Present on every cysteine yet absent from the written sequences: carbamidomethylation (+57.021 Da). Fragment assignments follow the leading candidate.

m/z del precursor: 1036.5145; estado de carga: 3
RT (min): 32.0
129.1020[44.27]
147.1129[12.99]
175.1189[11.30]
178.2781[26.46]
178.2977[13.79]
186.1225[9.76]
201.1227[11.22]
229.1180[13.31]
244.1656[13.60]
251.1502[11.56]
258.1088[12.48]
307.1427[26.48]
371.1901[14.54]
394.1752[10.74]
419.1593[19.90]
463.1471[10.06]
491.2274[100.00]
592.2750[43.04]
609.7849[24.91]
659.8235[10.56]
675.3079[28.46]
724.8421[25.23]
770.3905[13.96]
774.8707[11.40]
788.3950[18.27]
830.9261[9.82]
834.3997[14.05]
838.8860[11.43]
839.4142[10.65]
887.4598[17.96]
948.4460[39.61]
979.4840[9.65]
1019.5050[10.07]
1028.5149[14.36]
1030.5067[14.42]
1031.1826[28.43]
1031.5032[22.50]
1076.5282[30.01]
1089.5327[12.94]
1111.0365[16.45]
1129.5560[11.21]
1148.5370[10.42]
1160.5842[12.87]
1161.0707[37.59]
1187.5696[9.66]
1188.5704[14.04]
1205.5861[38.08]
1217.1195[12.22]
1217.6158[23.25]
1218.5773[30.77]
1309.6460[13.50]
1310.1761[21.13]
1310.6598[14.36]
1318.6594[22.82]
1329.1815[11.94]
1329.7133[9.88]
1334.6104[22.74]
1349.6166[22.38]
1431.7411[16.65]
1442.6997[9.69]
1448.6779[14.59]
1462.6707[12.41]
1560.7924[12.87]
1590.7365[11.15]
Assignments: 147.11 y1, 307.14 y2, 394.18 y3, 491.23 y4, 592.28 y5, 834.40 y7, 948.45 y8, 1076.53 y9, 1205.59 y10, 1318.66 y11, 1431.74 y12, 1560.79 y13, 1111.04 y19²⁺, 1160.58 y20²⁺, 1217.12 y21²⁺, 419.16 b4, 675.31 b7, 788.40 b8, 887.46 b9, 1089.53 b11, 1218.58 b12, 609.78 b12²⁺, 1349.62 b13, 1448.68 b14, 724.84 b14²⁺, 838.89 b16²⁺, 129.10 y1-H2O, 1187.57 y10-H2O, 1188.57 y10-NH3, 770.39 b8-H2O, 1030.51 p-H2O³⁺, 186.12 int GK, 201.12 int VE-CO, 229.12 int VE, 463.15 int SDEM, 1217.62 y21²⁺ 13C
Top candidate: ATMDAGKLVSDEMVVELIEKNLETPSCK [confident]
Mods: only the fixed ones
Elemental formula: C131H223N33O47S3
Theoretical neutral mass: 3106.5236 Da
Precursor error: -0.6 ppm
Share of listed intensity explained: 66%
Backbone bonds with an ion: 20 of 27
Source protein: Adenylate kinase 2, mitochondrial (Ak2, Q9WTP6)
Protein's organism: Mus musculus
Probable co-eluting peptide: QELIQQWENTIEQMQR (2+, m/z 1037.51): 175.12 y1, 258.11 b2, 371.19 b3, 1148.54 y9, 1334.61 y10, 1462.67 y11, 1590.74 y12

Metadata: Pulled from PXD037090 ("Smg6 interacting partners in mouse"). The biological source of the sample is Mus musculus. Sample details: material: chromatoid body from testis; genotype: Smg6 germ-cell conditional knockout (Ngn3-Cre); extract: DDX4 immunoprecipitation (chromatoid body isolation). The proteins had been digested by trypsin. MS/MS on LTQ Orbitrap Elite, fragmentation by HCD.